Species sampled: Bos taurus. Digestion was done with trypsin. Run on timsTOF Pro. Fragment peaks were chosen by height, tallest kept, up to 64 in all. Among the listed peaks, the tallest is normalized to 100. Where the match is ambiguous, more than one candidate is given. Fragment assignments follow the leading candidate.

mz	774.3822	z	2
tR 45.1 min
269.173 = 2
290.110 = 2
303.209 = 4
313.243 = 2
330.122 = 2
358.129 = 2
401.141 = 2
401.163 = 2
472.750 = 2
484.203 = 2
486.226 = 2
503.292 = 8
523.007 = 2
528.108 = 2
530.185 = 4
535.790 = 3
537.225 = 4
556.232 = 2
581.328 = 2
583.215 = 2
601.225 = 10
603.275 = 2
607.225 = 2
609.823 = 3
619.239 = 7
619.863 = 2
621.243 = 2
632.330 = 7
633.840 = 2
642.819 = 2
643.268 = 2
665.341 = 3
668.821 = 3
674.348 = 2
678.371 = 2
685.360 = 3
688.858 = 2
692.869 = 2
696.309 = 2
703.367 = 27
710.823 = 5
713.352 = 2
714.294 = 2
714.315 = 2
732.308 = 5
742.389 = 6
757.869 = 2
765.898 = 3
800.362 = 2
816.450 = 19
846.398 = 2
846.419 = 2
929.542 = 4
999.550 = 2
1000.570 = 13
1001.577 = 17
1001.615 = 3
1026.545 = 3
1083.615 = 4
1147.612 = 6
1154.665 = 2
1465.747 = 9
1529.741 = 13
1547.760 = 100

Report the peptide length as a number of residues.
A total of 14 residues.

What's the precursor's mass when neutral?
By the relation M = (m/z − 1.00728) × 2, M is 1546.750 Da.

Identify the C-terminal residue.
Lysine (K)

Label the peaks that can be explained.
303.209	y2
330.122	b3
401.163	b4
484.203	b5-CH4SO
486.226	EAER internal
503.292	y4
530.185	b5-H2O
601.225	b6-H2O
609.823	y11++
619.239	b6
632.330	y5
665.341	y12-H2O++
674.348	y12++
685.360	y6-H2O
703.367	y6
714.315	b7-H2O
732.308	b7
742.389	parent-CH4SO++
816.450	y7
929.542	y8
1000.570	y9
1147.612	y10
1547.760	parent

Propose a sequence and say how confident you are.
EAEAM[Oxidation]ALLAEAERK, secure, 99%

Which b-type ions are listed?
b3, b4, b6 and b7.